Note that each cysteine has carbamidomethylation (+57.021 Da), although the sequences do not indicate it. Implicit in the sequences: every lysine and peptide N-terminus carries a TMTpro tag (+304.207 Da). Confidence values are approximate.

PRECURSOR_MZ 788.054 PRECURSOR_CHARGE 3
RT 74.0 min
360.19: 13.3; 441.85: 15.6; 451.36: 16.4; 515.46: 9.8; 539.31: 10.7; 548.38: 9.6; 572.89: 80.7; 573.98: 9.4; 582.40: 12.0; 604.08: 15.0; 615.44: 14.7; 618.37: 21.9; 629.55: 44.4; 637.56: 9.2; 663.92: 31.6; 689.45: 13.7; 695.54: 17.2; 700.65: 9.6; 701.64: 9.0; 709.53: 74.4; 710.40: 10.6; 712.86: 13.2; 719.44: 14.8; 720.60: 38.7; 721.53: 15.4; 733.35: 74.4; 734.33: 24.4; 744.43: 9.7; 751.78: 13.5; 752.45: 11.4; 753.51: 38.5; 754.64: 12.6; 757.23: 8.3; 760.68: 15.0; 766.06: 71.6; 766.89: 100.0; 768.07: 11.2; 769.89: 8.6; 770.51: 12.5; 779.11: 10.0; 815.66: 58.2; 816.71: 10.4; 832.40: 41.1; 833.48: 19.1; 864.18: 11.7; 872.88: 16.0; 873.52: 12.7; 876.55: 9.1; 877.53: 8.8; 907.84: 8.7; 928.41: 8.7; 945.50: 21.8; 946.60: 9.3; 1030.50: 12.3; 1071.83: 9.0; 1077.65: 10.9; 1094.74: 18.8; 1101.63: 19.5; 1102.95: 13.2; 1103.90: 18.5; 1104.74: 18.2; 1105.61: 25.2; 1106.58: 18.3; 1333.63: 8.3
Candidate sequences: {"GYGHYFDLCLVN[+0.9840]SNLER": "fairly confident"}
Molecular formula: C99[13C]7H157N25[15N]2O32S; Calculated mass: 2361.1384 Da; Matched intensity: 51%; Protein match: MAGUK p55 subfamily member 2 (MPP2, Q14168); Protein's organism: Homo sapiens
Assignments:
360.19: 13.3 b4^2+; 441.85: 15.6 b5^2+; 451.36: 16.4 none; 515.46: 9.8 b6^2+; 539.31: 10.7 none; 548.38: 9.6 none; 572.89: 80.7 b7^2+; 573.98: 9.4 none; 582.40: 12.0 b3; 604.08: 15.0 none; 615.44: 14.7 none; 618.37: 21.9 y5; 629.55: 44.4 b8^2+; 637.56: 9.2 none; 663.92: 31.6 none; 689.45: 13.7 none; 695.54: 17.2 none; 700.65: 9.6 none; 701.64: 9.0 none; 709.53: 74.4 b9^2+; 710.40: 10.6 none; 712.86: 13.2 none; 719.44: 14.8 b4; 720.60: 38.7 none; 721.53: 15.4 none; 733.35: 74.4 y6; 734.33: 24.4 y6 iso1; 744.43: 9.7 none; 751.78: 13.5 none; 752.45: 11.4 none; 753.51: 38.5 none; 754.64: 12.6 none; 757.23: 8.3 none; 760.68: 15.0 none; 766.06: 71.6 b10^2+; 766.89: 100.0 none; 768.07: 11.2 none; 769.89: 8.6 none; 770.51: 12.5 none; 779.11: 10.0 none; 815.66: 58.2 b11^2+; 816.71: 10.4 none; 832.40: 41.1 y7; 833.48: 19.1 y7 iso1; 864.18: 11.7 none; 872.88: 16.0 b12^2+; 873.52: 12.7 none; 876.55: 9.1 none; 877.53: 8.8 none; 907.84: 8.7 none; 928.41: 8.7 none; 945.50: 21.8 y8; 946.60: 9.3 y8 iso1; 1030.50: 12.3 none; 1071.83: 9.0 none; 1077.65: 10.9 none; 1094.74: 18.8 b16^2+; 1101.63: 19.5 none; 1102.95: 13.2 none; 1103.90: 18.5 none; 1104.74: 18.2 none; 1105.61: 25.2 y9; 1106.58: 18.3 y9 iso1; 1333.63: 8.3 y11

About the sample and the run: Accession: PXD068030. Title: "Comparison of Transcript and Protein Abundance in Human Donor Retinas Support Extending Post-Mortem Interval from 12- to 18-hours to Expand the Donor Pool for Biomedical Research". The sample was obtained from Homo sapiens. Recorded for this sample: material: retina (macular punch inferior to fovea); mixed in multiplex: post-mortem interval 12 h and 18 h, 7 donors; fraction: high pH fraction 27% acetonitrile. Protease for the digest: trypsin. Peptides were fragmented with CID and the spectra were recorded on Orbitrap Eclipse. Fragment m/z values are accurate only to about 0.5.